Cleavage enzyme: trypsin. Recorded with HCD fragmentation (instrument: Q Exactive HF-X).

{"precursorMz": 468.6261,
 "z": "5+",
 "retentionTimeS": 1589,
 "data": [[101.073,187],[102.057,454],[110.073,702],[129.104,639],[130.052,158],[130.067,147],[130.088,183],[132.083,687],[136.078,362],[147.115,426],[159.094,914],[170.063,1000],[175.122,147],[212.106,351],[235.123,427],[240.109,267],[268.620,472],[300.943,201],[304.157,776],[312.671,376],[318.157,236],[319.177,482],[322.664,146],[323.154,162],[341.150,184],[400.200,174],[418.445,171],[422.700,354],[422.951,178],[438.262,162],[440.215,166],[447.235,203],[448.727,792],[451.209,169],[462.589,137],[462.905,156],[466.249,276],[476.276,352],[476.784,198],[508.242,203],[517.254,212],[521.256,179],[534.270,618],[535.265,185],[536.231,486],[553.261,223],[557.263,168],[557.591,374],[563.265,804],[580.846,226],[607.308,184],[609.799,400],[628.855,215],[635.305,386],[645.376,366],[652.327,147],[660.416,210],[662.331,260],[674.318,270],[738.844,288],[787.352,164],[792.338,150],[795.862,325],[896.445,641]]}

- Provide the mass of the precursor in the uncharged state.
  By the relation M = (m/z − 1.00728) × 5, M is 2338.094 Da.

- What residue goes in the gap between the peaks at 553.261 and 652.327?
  They sit 99.066 apart, and that matches valine (V) (residue mass 99.068).

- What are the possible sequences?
  WATHGVPNEENAHPHQSQSGR
Confidence: 0.99
Could also be: nothing close

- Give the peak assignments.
  101.073  immonium Q
102.057  immonium E
110.073  immonium H
159.094  immonium W
175.122  y1
212.106  internal PN
235.123  internal HP
319.177  y3
322.664  y6-H2O^2
323.154  y6-NH3^2
341.150  internal PNE
400.200  y7^2
440.215  y8-NH3^2
447.235  y4
448.727  y8^2
517.254  y9^2
534.270  y5
553.261  b5
563.265  y15^3
609.799  y11^2
652.327  b6
662.331  y6
674.318  y12^2
738.844  y13^2
787.352  y14-NH3^2
795.862  y14^2
896.445  y8